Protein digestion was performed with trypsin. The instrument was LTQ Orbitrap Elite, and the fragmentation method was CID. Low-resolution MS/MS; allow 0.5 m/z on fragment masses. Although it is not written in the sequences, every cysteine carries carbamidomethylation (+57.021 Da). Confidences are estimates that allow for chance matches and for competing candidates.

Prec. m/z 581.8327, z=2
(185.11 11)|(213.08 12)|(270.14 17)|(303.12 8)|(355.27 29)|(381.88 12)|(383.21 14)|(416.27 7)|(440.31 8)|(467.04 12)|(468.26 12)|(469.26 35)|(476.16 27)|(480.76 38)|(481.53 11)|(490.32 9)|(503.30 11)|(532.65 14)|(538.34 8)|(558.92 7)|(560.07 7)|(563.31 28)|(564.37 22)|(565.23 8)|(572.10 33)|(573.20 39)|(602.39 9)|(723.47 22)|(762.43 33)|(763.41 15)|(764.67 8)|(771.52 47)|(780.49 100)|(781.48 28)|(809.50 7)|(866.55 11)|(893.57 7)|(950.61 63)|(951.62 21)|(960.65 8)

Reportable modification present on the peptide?
No, none.

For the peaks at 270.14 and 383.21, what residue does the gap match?
Delta = 113.07; match: leucine or isoleucine (L/I) (residue mass 113.08).

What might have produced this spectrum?
VIGIGGSYLGAR - 0.99

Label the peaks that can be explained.
- a2, 185.11
- b2, 213.08
- b3, 270.14
- y3, 303.12
- a4, 355.27
- y8-H2O 2+, 381.88
- b4, 383.21
- y4, 416.27
- b5, 440.31
- y10 2+, 476.16
- y11 2+, 532.65
- prec-H2O 2+, 573.20
- y7, 723.47
- y8, 780.49
- y8 M+1, 781.48
- y9, 893.57
- y10, 950.61
- y10 M+1, 951.62

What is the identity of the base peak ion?
Assignment for m/z 780.49: y8, i.e. the last 8 residues (GGSYLGAR), charge 1+.